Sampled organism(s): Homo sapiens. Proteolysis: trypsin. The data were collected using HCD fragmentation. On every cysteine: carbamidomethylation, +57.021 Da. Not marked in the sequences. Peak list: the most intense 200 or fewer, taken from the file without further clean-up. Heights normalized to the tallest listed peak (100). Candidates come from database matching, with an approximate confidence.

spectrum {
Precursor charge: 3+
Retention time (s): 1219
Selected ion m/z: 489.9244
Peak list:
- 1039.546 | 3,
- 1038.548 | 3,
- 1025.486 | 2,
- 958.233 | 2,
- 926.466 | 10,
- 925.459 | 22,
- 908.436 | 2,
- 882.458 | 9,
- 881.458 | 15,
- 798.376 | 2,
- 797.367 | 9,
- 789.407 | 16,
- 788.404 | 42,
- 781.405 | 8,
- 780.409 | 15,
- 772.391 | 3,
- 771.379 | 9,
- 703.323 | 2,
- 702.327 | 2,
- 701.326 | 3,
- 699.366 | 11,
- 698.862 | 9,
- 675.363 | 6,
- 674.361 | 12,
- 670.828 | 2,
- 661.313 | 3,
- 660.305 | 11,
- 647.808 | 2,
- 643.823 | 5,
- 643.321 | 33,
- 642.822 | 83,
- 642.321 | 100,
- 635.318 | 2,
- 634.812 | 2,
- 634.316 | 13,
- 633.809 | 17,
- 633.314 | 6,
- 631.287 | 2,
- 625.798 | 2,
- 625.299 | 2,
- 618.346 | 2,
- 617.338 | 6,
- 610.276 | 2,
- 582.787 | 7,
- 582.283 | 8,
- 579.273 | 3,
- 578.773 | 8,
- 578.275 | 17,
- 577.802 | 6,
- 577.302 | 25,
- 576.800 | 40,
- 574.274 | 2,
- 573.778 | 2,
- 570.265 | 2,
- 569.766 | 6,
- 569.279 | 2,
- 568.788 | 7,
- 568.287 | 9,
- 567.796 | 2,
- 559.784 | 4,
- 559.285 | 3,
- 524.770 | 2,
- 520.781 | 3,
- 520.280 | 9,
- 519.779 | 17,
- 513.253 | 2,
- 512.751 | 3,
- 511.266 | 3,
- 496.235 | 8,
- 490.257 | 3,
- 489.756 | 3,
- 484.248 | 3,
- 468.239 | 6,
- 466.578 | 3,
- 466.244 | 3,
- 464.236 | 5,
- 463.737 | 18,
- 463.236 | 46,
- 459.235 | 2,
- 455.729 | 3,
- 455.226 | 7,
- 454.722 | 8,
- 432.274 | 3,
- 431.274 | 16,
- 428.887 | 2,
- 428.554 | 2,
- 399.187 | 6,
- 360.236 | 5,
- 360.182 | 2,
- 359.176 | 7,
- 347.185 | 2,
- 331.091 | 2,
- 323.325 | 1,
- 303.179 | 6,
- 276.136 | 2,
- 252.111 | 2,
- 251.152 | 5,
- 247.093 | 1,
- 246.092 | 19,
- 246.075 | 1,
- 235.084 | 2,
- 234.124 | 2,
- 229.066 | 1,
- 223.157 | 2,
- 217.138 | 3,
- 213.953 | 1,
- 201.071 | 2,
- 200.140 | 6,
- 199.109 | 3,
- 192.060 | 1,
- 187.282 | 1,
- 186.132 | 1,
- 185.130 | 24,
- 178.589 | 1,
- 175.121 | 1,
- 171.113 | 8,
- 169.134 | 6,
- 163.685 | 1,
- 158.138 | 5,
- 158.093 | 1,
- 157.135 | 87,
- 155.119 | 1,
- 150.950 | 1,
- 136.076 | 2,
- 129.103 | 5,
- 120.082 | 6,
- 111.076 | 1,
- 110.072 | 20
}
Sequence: ALMNLHNNEAGRK, near certain, 99%
Error: +6.9 ppm
Explained intensity: 76%
Protein: Protein Wnt-4 (WNT4, P56705)
Organism: Homo sapiens
Stretches of unproven order: G11-K13
Ion assignments: Imm-H (110.072) | Imm-H iso1 (111.076) | y1-18 (129.103) | a2 (157.135) | a2 iso1 (158.138) | b2 (185.130) | b2 iso1 (186.132) | LH-28 internal (223.157) | MN internal (246.092) | MN internal iso1 (247.093) | LH internal (251.152) | HN internal (252.111) | LMN internal (359.176) | LMN internal iso1 (360.182) | y3 (360.236) | y4 (431.274) | y4 iso1 (432.274) | b8^2 (454.722) | b8^2 iso1 (455.226) | b8^2 iso2 (455.729) | y8^2 (463.236) | y8^2 iso1 (463.737) | y8^2 iso2 (464.236) | y12^3 (466.244) | y12^3 iso1 (466.578) | parent-17^3 (484.248) | MNLH internal (496.235) | y9-17^2 (511.266) | y9^2 (519.779) | y9^2 iso1 (520.280) | y9^2 iso2 (520.781) | y10-18^2 (567.796) | y10-17^2 (568.287) | y10-17^2 iso1 (568.788) | y10^2 (576.800) | y10^2 iso1 (577.302) | y10^2 iso2 (577.802) | y11-18^2 (633.314) | y11-17^2 (633.809) | y11-17^2 iso1 (634.316) | y11-17^2 iso2 (634.812) | y11-17^2 iso3 (635.318) | y11^2 (642.321) | y11^2 iso1 (642.822) | y11^2 iso2 (643.321) | y11^2 iso3 (643.823) | y6 (674.361) | y6 iso1 (675.363) | y12^2 (698.862) | y12^2 iso1 (699.366) | y7-17 (771.379) | y7 (788.404) | y7 iso1 (789.407) | b8 (908.436) | y8 (925.459) | y8 iso1 (926.466) | y9 (1038.548) | y9 iso1 (1039.546)